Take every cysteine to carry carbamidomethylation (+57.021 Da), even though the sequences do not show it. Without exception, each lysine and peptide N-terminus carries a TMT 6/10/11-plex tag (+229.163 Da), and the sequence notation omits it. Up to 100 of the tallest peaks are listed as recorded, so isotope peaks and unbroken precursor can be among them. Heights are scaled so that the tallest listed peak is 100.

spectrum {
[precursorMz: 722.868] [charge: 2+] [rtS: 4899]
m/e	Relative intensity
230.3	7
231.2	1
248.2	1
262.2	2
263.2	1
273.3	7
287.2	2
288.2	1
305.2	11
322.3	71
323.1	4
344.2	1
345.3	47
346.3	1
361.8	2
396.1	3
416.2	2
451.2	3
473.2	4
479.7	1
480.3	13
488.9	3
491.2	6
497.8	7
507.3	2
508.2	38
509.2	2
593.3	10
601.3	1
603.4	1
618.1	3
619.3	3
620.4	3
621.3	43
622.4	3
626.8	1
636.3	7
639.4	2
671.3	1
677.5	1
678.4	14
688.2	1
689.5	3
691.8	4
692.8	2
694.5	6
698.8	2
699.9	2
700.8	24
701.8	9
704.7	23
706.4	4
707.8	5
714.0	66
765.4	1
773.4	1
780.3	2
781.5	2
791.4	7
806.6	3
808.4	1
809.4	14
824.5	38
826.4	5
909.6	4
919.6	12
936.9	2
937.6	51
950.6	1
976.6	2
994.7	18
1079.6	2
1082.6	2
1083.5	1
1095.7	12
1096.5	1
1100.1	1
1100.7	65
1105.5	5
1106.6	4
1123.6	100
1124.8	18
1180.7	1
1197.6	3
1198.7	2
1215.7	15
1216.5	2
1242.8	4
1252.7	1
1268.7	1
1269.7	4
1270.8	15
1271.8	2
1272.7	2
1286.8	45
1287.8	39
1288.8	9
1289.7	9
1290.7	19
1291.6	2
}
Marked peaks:
y2: 322.3
y3: 451.2
y5: 636.3
y7: 824.5
y8: 937.6
y9: 1100.7
b1: 345.3
b3: 621.3
b5: 809.4
b7: 994.7
b8: 1123.6
b9: 1270.8
y2-NH3: 305.2
y5-NH3: 619.3
y6-NH3: 706.4
b4-H2O: 704.7
b5-H2O: 791.4
b8-H2O: 1105.5
a2: 480.3
a3: 593.3
a4: 694.5
a6: 909.6
a8: 1095.7
a9: 1242.8
y4 or b2: 508.2
b6-H2O or y8-H2O: 919.6
precursor-H2O++: 714.0
b3 iso1: 622.4
b8 iso1: 1124.8
b9 iso1: 1271.8
Rank 1: DYLTSQGEFR
Confidence in the match: 99%
Other contenders: none close
Molecular formula: C61[13C]4H98N15[15N]O21
Calculated mass: 1443.7197 Da
Intensity explained: 69%
Bonds covered: 7 of 9
Protein: dolichyl-diphosphooligosaccharide--protein glycotransferase (PAPYR_2101, A0ABQ8UQT7)
Protein's organism: Paratrimastix pyriformis
Observed mass: 1443.721 Da

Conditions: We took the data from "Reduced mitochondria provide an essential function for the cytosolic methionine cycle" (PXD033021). The biological material was derived from Paratrimastix pyriformis. Recorded for this sample: material: cells; tmt channels: differential centrifugation subcellular fractions (LOPIT). The sample was digested using trypsin. Spectra were acquired by CID fragmentation; the instrument was Orbitrap Fusion. Fragment m/z values are accurate only to about 0.5.